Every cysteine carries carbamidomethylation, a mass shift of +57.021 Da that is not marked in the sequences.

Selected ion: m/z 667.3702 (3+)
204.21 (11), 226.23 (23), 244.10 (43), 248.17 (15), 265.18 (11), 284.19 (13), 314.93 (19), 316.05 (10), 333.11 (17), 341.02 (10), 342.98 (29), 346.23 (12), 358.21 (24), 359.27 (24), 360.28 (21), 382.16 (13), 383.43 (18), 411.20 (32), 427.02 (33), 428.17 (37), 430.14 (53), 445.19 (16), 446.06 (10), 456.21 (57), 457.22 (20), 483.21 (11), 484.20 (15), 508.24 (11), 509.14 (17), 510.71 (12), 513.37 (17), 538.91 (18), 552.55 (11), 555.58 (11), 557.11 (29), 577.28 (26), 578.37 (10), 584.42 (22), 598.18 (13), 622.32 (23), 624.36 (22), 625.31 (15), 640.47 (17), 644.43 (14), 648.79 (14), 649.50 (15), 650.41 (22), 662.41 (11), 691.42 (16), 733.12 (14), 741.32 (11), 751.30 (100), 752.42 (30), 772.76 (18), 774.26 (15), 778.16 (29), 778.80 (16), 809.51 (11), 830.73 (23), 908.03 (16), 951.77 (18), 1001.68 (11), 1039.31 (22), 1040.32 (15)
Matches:
1) AGDVITSLN[Ammonia-loss]GKPISSFAALR	0.70
Measured neutral mass: 1999.089 Da
Marked peaks: 751.30 is y7, 456.21 is b5 or b10²⁺, 430.14 is y4, 244.10 is b3, 428.17 is a5 or b9²⁺, 752.42 is y7 iso1, 342.98 is b4, 557.11 is b6, 577.28 is y5, 622.32 is y12²⁺, 1039.31 is b11, 772.76 is y15²⁺, 1040.32 is b11 iso1, 578.37 is y5 iso1

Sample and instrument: Sample organism: Escherichia coli. Conditions of this sample: material: cells. The proteins underwent trypsin digestion. MS2 spectra: CID, acquired on LTQ Orbitrap Elite. Fragments were measured at unit resolution, so match them within 0.5 m/z.